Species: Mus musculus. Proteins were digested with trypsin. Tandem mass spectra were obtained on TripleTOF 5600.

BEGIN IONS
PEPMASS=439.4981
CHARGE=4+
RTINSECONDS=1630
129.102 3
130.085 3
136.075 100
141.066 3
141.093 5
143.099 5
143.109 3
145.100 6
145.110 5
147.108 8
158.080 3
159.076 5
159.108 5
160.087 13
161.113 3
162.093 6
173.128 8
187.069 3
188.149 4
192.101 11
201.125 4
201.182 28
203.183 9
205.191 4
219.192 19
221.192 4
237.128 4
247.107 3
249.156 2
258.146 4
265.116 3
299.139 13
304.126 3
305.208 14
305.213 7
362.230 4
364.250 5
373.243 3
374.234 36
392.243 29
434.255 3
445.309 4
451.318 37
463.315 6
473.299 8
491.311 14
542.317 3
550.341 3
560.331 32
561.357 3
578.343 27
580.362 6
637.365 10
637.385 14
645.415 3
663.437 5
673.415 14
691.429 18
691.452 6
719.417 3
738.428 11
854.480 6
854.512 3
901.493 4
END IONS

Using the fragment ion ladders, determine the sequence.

The precursor's neutral mass is 1753.963 Da, given m/z 439.4981 and charge 4+.

y series from the C-terminal end, starting value H2O + H+ (19.018):
y1 451.318: +432.300 = K(+304.21)
y2 580.362: +129.044 = E
y3 637.385: +57.023 = G
y4 738.428: +101.043 = T
y5 901.493: +163.065 = Y
Beyond the last y ion, up to the whole peptide (MH+): 853.48 = unidentified residues

The b series goes from the N-terminus, and its starting value is a proton (1.007):
b1 392.243: +391.236 = S with the terminal +304.21
b2 491.311: +99.068 = V
b3 578.343: +87.032 = S
b4 691.429: +113.086 = L/I
b5 854.480: +163.051 = Y

Assigned peptide (itraq8)-SVSLYYTGEK(itraq8), theoretical mass 1753.971 Da. Note that the steps do not separate L from I.

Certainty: confident, 99%
Assigned peaks: y1+ = 451.32, y2+ = 580.36, y3+ = 637.39, y4+ = 738.43, y5+ = 901.49, b1+ = 392.24, b2+ = 491.31, b3+ = 578.34, b4+ = 691.43, b5+ = 854.48, b2-H2O+ = 473.30, b3-H2O+ = 560.33, b4-H2O+ = 673.42, a1+ = 364.25, a2+ = 463.32, a3+ = 550.34, a4+ = 663.44, internal-TG-H2O = 141.07, internal-TG = 159.08, internal-SL-CO = 173.13, internal-GE = 187.07, internal-SL = 201.13, internal-YT-H2O = 247.11, internal-YT = 265.12, Y immonium = 136.08, cleaved tag = 305.21